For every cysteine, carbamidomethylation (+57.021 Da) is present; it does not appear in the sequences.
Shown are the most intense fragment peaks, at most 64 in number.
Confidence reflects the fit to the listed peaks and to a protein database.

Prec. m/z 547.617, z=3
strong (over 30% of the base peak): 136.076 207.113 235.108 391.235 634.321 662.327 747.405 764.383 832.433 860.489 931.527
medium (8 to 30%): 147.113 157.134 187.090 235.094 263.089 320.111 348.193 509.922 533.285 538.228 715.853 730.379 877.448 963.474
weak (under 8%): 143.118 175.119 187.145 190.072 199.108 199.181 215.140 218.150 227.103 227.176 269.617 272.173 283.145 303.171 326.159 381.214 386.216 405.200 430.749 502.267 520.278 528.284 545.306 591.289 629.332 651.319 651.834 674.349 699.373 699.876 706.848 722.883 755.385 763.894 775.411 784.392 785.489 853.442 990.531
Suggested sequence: IPESSHLFTTFYAK
Confidence: 99%
PTMs: none
Formula: C78H113N17O22
Calculated mass: 1639.8246 Da
Backbone bonds with an ion: 10 of 13
Observed mass: 1639.829 Da
Order not shown by the fragments: E3-H6
Matched peaks:
- 136.076: immonium Y
- 509.922: y13³⁺
- 877.448: y7
- 730.379: y6
- 715.853: y12²⁺
- 147.113: y1
- 326.159: b6²⁺
- 218.150: y2
- 990.531: y8
- 706.848: y12-H2O²⁺
- 381.214: y3
- 629.332: y5
- 528.284: y4
Another precursor seems to contribute: YAILNEPFK, charge 2, m/z 547.80; its peaks: b2 235.108, b3 348.193, y3 391.235, y4 520.278, y5 634.321, y6 747.405, y7 860.489, y8 931.527

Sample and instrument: Material from Cricetulus griseus was analysed. The sample: strain: CHO-K1GS (non-antibody producing); material: cell pellet; medium: CD FortiCHO with 4 mM L-glutamine; treatment: cycloheximide before harvest; dose: 100 µg/ml for 5 min; time: 96 h (exponential phase). Digestion protease: trypsin. Tandem mass spectra were obtained on Orbitrap Eclipse by means of HCD fragmentation.